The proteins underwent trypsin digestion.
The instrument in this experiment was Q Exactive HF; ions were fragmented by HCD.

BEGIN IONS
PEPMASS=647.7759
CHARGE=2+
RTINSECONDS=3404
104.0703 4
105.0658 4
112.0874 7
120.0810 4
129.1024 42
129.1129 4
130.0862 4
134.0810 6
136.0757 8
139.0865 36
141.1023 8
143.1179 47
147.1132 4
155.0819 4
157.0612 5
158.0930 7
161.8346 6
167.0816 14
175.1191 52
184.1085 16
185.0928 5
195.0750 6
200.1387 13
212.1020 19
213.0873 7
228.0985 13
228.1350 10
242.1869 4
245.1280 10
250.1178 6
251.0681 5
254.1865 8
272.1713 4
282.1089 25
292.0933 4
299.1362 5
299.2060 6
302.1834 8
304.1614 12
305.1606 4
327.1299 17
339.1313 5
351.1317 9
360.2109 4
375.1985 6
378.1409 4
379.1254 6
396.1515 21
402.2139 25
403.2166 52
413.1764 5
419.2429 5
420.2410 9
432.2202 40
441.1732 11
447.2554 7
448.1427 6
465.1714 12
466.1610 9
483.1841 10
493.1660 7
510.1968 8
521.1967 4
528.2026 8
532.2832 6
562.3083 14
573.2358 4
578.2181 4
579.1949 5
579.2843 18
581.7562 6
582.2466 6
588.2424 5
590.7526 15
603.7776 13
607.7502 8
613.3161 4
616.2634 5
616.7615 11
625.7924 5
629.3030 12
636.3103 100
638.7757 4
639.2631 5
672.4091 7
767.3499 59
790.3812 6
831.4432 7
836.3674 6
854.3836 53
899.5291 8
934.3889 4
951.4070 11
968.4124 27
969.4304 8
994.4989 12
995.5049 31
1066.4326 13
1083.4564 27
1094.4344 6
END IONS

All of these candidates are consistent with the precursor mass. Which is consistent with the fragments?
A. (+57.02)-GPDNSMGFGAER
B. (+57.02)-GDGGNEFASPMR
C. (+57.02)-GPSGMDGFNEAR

Option: A; peptide: (+57.02)-GPDNSMGFGAER. b and y ions with a match: 14 for A, 3 for B and 7 for C.

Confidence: fairly confident, 85%
Ions assigned: 112.0874 = immonium R-NH3, 120.0810 = immonium F, 129.1129 = immonium R, 158.0930 = y1-NH3, 175.1191 = y1, 184.1085 = a2, 185.0928 = internal-PD-CO, 212.1020 = b2, 213.0873 = internal-PD, 299.1362 = a3, 304.1614 = y2, 327.1299 = b3, 375.1985 = y3, 413.1764 = a4, 432.2202 = y4, 441.1732 = b4, 510.1968 = b5-H2O, 528.2026 = b5, 579.2843 = y5, 581.7562 = y11-H2O²⁺, 582.2466 = y11-NH3²⁺, 590.7526 = y11²⁺, 636.3103 = y6, 638.7757 = prec-H2O²⁺, 639.2631 = prec-NH3²⁺, 767.3499 = y7, 836.3674 = y8-H2O, 854.3836 = y8, 951.4070 = y9-NH3, 1066.4326 = y10-NH3, 1083.4564 = y10